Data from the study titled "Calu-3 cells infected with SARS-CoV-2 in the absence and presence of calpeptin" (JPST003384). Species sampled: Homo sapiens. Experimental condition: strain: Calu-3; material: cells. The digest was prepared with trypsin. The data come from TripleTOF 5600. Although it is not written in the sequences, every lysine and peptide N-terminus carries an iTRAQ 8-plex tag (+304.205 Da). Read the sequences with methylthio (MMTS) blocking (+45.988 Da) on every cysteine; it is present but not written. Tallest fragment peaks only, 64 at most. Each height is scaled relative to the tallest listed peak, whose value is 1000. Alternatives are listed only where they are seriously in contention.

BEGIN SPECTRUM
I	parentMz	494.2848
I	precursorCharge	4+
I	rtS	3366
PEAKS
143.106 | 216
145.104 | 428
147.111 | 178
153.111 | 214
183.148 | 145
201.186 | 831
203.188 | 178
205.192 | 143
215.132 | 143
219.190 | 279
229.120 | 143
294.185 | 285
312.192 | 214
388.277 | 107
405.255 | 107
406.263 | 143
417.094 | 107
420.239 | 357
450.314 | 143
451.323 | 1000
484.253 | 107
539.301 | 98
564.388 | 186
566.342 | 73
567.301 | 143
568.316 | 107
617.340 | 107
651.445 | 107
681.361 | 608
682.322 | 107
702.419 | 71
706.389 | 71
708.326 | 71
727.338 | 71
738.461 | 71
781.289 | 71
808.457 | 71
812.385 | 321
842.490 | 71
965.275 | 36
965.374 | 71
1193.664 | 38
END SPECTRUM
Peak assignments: y1+ (451.32) | y3+ (651.45) | y4+ (738.46) | b1+ (420.24) | b2+ (567.30) | b3+ (681.36) | b4+ (812.39) | int. PLT (312.19)
Hits:
1) DFNMPLTISSLK | 99%
PTMs: only the fixed ones
Chemical formula: C75[13C]14H148N20[15N]2O25S
Precursor error: -0.8 ppm
Bond coverage: 7 of 11
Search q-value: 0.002
From protein: PDZ and LIM domain protein 5 (PDLIM5, Q96HC4)
Position in protein: 23-34
Taxon: Homo sapiens
Order taken from the database: P5-I8, S10-L11